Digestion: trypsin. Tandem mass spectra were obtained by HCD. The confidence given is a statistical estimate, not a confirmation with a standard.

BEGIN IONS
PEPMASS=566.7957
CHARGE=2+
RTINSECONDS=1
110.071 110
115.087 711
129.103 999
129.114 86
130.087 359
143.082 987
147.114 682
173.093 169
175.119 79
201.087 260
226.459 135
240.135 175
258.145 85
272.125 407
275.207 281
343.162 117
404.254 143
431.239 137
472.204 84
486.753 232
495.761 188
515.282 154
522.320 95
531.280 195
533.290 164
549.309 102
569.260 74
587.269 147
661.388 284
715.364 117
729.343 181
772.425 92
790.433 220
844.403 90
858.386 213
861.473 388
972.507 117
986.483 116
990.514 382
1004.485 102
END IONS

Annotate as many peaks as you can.
115.09 -> a2; 129.10 -> y1-H2O; 130.09 -> y1-NH3; 143.08 -> b2; 147.11 -> y1; 173.09 -> int(AE-CO); 201.09 -> int(AE); 240.14 -> int(EK-H2O); 258.15 -> int(EK); 272.13 -> b3; 275.21 -> y2; 343.16 -> b4; 404.25 -> y3; 431.24 -> y7 2+; 472.20 -> b5; 486.75 -> y8-H2O 2+; 495.76 -> y8 2+; 515.28 -> y4-H2O; 531.28 -> y9 2+; 533.29 -> y4; 661.39 -> y5; 729.34 -> b7; 772.43 -> y6-H2O; 790.43 -> y6; 858.39 -> b8; 861.47 -> y7; 972.51 -> y8-H2O; 986.48 -> b9; 990.51 -> y8

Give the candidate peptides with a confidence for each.
AAEAEKEEKK
Chance of being right: 0.99

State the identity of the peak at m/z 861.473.
The peak at m/z 861.473 comes from y7, that is, the last 7 residues (AEKEEKK), charge 1+.

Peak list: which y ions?
y1, y2, y3, y4, y5, y6, y7, y8 and y9.